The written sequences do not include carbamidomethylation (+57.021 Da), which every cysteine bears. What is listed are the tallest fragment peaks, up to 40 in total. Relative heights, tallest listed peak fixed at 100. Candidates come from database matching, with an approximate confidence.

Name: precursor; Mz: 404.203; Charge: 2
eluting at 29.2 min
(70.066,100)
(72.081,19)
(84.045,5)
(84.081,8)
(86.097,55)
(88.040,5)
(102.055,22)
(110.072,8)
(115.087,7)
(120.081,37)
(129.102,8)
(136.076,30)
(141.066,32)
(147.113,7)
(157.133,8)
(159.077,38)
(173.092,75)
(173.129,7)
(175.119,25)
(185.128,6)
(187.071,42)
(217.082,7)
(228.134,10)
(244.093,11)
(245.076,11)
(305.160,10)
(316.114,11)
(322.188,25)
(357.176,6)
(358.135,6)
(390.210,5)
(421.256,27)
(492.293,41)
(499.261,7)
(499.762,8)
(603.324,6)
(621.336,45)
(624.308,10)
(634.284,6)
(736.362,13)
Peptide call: ADEAVFR
Reliability: 99%
Other contenders: none
Elemental formula: C35H54N10O12; Monoisotopic mass: 806.3923 Da; Matched intensity: 48%; Cleavages seen: 6 of 6; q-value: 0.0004; Measured neutral mass: 806.391 Da; Order not shown by the fragments: none
Peak assignments: 72.081: Imm-V, 84.045: Imm-E-H2O, 88.040: Imm-D, 102.055: Imm-E, 120.081: Imm-F, 159.077: a(2), 175.119: y(1), 187.071: b(2), 217.082: DE-CO internal, 245.076: DE internal, 305.160: y(2)-NH3, 316.114: b(3), 322.188: y(2), 421.256: y(3), 492.293: y(4), 603.324: y(5)-H2O, 621.336: y(5), 736.362: y(6)

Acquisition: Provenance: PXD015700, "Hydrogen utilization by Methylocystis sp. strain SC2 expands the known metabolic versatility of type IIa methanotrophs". Sample from Methylocystis hydrogenophila. The sample: strain: SC2; material: cells. The proteins underwent trypsin digestion. Analysis was carried out on Q Exactive.